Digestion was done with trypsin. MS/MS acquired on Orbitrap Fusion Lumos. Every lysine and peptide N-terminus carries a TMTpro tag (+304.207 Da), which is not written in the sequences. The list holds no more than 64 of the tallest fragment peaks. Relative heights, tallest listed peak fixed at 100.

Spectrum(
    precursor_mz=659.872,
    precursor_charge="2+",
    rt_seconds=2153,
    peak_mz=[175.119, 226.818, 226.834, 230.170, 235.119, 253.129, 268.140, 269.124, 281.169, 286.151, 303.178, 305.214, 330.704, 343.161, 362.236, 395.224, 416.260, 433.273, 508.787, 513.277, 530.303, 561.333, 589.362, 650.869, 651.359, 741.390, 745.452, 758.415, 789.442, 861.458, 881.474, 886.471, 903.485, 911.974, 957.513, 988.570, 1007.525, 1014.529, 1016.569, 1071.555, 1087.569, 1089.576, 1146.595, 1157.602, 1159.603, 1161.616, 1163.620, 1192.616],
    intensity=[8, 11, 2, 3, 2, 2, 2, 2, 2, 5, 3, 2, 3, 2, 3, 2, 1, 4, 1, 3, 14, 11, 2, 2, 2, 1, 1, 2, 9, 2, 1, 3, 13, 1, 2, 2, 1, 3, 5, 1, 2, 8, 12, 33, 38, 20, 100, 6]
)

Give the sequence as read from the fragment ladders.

Precursor m/z 659.872, charge 2+, neutral mass 1317.729 Da.

We read the y series from the C-terminus, starting from water plus a proton (19.018):
y1 175.119: +156.101 = R
y2 303.178: +128.059 = Q
y3 416.260: +113.082 = L/I
y4 530.303: +114.043 = N
y6 758.415: +228.112 = possibly D + L/I, or E + V, or M + P
y7 886.471: +128.056 = Q
y8 957.513: +71.042 = A
Beyond the last y ion, up to the whole peptide (MH+): 361.22 = G with the terminal +304.21

b ladder (N-terminus first), start = proton (1.007):
b1 362.236: +361.229 = G with the terminal +304.21
b2 433.273: +71.037 = A
b3 561.333: +128.060 = Q
b5 789.442: +228.109 = possibly D + L/I, or E + V, or M + P
b6 903.485: +114.043 = N
b7 1016.569: +113.084 = L/I
Taking water and the last b ion from MH+ leaves 284.16 = possibly Q + R

These steps get as far as GAQ[228.109]NLQR, leaving the gaps open. Each L may be isoleucine.

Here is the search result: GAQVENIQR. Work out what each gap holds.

- VE: calculated 228.111, observed 228.109
Peptide mass: 1317.733 Da (calculated).

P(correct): 0.99
Annotated peaks:
  175.119 y1+
  286.151 y2-NH3+
  303.178 y2+
  305.214 intact tag
  343.161 internal VEN
  362.236 b1+
  416.260 y3+
  433.273 b2+
  513.277 y4-NH3+
  530.303 y4+
  561.333 b3+
  650.869 precursor-H2O++
  651.359 precursor-NH3++
  741.390 y6-NH3+
  758.415 y6+
  789.442 b5+
  886.471 y7+
  903.485 b6+
  957.513 y8+
  988.570 a7+
  1016.569 b7+